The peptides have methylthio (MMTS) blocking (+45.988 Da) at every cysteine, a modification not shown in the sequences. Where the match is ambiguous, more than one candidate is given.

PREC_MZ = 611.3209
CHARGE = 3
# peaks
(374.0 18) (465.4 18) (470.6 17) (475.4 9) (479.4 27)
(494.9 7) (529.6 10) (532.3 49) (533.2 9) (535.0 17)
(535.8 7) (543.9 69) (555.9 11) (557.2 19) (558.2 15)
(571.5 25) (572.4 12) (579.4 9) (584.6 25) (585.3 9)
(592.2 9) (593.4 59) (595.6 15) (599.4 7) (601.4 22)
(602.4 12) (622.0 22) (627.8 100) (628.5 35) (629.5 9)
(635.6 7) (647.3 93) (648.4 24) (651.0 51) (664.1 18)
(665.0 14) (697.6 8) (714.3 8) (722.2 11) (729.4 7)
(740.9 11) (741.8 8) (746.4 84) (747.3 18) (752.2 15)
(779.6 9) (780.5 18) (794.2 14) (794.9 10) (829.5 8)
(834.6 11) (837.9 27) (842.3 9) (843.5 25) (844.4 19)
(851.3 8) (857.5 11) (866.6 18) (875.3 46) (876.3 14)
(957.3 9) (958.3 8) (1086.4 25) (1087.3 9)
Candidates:
* MLKELNDLEVDGSQIK (99%)
Calculated monoisotopic mass: 1830.9397 Da | Precursor mass error: +0.6 ppm | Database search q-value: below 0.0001 | Organism: Bemisia tabaci | Measured neutral mass: 1830.941 Da
Ion assignments:
475.4  y4
479.4  b8^2+
494.9  y9^2+
532.3  y5
533.2  y5 13C
543.9  b9^2+
593.4  b10^2+
647.3  y6
648.4  y6 13C
651.0  b11^2+
746.4  y7
747.3  y7 13C
794.9  y14^2+
843.5  b15^2+
851.3  y15^2+
875.3  y8
876.3  y8 13C
1086.4  b9
1087.3  b9 13C

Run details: Sample origin: Bemisia tabaci. Conditions of this sample: material: whole adult insects; medium: cotton seedlings. Protein cleavage by trypsin. Analysis was carried out on LTQ Orbitrap Velos. Low-resolution MS/MS; allow 0.5 m/z on fragment masses.